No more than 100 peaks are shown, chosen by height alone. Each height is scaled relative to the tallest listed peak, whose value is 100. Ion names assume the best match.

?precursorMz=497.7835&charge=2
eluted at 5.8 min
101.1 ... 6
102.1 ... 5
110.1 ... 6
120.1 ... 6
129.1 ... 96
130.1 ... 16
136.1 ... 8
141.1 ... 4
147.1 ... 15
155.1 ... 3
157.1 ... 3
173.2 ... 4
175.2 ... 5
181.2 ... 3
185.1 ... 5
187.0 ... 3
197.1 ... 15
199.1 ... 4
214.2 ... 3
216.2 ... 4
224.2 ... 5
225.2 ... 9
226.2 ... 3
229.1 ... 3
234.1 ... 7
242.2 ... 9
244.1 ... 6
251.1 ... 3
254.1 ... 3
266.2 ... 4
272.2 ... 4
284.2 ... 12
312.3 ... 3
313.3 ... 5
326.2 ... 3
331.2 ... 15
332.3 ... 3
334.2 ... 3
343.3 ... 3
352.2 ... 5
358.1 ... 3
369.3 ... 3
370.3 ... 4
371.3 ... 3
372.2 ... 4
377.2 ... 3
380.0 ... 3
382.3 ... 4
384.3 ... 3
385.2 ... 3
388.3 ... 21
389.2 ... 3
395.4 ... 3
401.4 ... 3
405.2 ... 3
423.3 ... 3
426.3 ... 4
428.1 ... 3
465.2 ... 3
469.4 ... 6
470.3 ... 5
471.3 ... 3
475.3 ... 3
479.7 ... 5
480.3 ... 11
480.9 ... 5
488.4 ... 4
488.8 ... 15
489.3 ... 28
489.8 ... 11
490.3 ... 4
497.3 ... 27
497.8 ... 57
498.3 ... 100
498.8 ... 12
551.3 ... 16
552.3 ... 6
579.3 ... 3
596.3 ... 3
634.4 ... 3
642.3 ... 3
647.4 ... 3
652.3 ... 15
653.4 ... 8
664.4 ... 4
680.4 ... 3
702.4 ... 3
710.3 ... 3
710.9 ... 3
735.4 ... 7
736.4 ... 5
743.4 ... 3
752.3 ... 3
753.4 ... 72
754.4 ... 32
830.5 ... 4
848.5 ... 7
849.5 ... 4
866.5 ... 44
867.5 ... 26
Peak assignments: 147.1 -> y1+ | 234.1 -> y2+ | 331.2 -> y3+ | 388.3 -> y4+ | 551.3 -> y5+ | 652.3 -> y6+ | 753.4 -> y7+ | 866.5 -> y8+ | 242.2 -> b2+ | 343.3 -> b3+ | 664.4 -> b6+ | 129.1 -> y1-H2O+ | 216.2 -> y2-H2O+ | 370.3 -> y4-H2O+ | 634.4 -> y6-H2O+ | 224.2 -> b2-H2O+ | 225.2 -> b2-NH3+ | 326.2 -> b3-NH3+ | 426.3 -> b4-H2O+ | 647.4 -> b6-NH3+ | 743.4 -> b7-H2O+ | 830.5 -> b8-H2O+ | 101.1 -> a1+ | 214.2 -> a2+ | 488.8 -> precursor-H2O++ | 136.1 -> Imm-Y | 389.2 -> y4+ 13C | 552.3 -> y5+ 13C | 653.4 -> y6+ 13C | 754.4 -> y7+ 13C | 867.5 -> y8+ 13C
Putative peptide: KLTTYGPSK
Confidence: 99%
Elemental formula: C45H75N11O14; Calculated monoisotopic mass: 993.5495 Da; Error: +3.0 ppm; Protein match: DNA primase DnaG (dnaG, A9A2F9); Taxon: Nitrosopumilus maritimus

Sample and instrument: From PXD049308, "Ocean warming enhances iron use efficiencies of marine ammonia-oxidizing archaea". The sample was obtained from Nitrosopumilus maritimus SCM1. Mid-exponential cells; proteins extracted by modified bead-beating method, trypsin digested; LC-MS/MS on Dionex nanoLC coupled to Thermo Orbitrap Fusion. Recorded for this sample: strain: SCM1; material: whole cells; medium: trace metal clean medium with 1 mM ammonia. Digestion enzyme: trypsin. Source instrument: Orbitrap Fusion. Fragment m/z values are accurate only to about 0.5.